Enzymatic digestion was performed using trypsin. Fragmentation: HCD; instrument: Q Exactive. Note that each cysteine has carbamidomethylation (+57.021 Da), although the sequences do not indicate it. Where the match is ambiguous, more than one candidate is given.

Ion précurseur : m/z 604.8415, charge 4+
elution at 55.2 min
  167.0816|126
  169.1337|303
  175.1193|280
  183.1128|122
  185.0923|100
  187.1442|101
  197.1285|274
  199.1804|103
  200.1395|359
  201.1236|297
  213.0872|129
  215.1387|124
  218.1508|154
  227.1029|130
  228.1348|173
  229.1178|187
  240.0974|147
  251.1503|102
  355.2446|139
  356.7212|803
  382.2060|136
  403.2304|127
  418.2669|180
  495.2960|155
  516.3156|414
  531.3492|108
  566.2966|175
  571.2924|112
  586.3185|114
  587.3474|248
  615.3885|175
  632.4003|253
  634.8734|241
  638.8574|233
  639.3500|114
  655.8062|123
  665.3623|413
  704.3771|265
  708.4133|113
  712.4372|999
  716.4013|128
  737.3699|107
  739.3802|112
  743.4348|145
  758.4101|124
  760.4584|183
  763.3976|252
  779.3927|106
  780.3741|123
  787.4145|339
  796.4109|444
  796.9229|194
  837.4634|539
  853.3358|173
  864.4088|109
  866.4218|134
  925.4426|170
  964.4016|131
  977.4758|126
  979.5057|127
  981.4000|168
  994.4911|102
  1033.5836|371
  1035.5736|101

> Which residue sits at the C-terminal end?
K, lysine.

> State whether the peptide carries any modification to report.
Nope.

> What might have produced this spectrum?
VVRPQGAEPVKDMPSIPVLNAAK
ID confidence: 0.99

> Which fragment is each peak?
167.0816 [PS-H2O internal], 169.1337 [PV-CO internal], 185.0923 [PS internal], 197.1285 [PV internal], 200.1395 [y2-H2O], 201.1236 [y2-NH3], 218.1508 [y2], 227.1029 [EP internal], 228.1348 [LN internal], 355.2446 [b3], 356.7212 [y7++], 403.2304 [y4], 495.2960 [PVLNA internal], 516.3156 [y5], 571.2924 [PVKDM internal], 615.3885 [y6], 638.8574 [b12++], 704.3771 [b13++], 708.4133 [b7], 712.4372 [y7], 787.4145 [b15-H2O++], 796.4109 [b15++], 837.4634 [b8], 1033.5836 [b10]
Apparently also in the isolation window: SVLHEVMEQQTLSIAK, charge 3, m/z 604.99; its peaks: 418.2669 [y4], 531.3492 [y5], 566.2966 [b5], 632.4003 [y6], 665.3623 [b6], 760.4584 [y7], 925.4426 [b8]